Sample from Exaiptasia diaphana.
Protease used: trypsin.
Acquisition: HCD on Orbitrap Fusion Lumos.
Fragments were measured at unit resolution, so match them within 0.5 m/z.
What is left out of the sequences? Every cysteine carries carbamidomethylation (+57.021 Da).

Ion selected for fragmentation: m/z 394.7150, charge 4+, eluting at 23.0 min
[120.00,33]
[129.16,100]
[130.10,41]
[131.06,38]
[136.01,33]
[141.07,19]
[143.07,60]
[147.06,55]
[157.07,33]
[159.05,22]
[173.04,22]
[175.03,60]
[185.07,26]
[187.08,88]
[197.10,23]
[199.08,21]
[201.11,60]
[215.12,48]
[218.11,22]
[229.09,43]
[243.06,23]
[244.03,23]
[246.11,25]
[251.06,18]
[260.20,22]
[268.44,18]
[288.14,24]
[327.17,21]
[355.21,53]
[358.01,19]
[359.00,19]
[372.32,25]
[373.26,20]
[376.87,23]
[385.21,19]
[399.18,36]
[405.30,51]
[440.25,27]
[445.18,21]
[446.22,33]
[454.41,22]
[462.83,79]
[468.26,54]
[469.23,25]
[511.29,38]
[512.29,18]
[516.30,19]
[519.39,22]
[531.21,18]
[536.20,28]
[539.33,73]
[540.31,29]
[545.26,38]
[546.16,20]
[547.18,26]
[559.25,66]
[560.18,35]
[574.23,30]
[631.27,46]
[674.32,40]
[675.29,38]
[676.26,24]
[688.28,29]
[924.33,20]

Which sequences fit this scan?
RVVLAIDGSEHSHR
Conf.: 0.99

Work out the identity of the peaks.
y1-H2O: 157.07
y1: 175.03
a3 or b6^2: 327.17
b3: 355.21
y6^2: 376.87
y3: 399.18
y7^2: 405.30
y8^2: 462.83
b4: 468.26
y9^2: 519.39
y4: 536.20
b5: 539.33
b5 M+1: 540.31
y8: 924.33